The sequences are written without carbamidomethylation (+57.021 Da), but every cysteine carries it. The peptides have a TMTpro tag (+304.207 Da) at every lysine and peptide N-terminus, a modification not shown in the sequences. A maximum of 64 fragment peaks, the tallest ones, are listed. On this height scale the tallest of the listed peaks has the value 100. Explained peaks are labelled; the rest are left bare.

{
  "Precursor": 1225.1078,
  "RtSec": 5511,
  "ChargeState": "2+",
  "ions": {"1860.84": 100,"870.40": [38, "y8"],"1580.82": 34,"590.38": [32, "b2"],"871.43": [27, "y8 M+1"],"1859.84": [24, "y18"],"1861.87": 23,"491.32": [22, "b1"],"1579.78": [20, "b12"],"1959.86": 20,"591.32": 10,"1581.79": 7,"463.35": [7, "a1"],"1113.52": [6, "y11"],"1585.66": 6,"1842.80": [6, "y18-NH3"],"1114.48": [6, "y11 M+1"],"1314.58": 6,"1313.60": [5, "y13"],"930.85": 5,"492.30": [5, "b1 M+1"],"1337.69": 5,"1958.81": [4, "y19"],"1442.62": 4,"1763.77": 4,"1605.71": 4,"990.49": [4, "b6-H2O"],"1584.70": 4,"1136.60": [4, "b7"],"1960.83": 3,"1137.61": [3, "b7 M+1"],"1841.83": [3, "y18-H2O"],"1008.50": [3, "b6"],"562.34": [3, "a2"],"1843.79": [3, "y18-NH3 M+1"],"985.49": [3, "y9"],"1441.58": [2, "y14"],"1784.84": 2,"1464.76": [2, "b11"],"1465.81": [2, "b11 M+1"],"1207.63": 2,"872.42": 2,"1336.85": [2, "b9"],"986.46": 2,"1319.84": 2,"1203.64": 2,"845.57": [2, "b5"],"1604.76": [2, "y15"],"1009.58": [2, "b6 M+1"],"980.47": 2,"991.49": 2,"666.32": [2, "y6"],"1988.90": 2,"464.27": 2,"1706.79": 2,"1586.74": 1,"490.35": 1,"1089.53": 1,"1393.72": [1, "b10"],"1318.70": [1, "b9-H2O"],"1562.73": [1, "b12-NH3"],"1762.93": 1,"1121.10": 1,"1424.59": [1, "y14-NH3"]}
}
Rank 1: WVPGTYQSLGADGFGFADTR, probability 0.99
Mods: only the fixed ones | Calculated mass: 2448.2035 Da | Error: -1.0 ppm | Source protein: Pyruvate dehydrogenase E1 component (KY5_2447, A0A291Q7I9) | Protein positions: 834-853 | Species: Streptomyces formicae | Order not fixed by the main ion series: P3-T5, S8-L9, G13-F14, G15-R20

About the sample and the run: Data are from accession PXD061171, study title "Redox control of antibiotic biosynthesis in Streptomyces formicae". organism=Streptomyces formicae. Recorded for this sample: material: whole-cell biomass; medium: SFM agar; time: 5 days growth. Cleaved with trypsin. Precursors were fragmented using CID; instrument: Orbitrap Eclipse. Expect fragment mass errors of up to 0.5 m/z.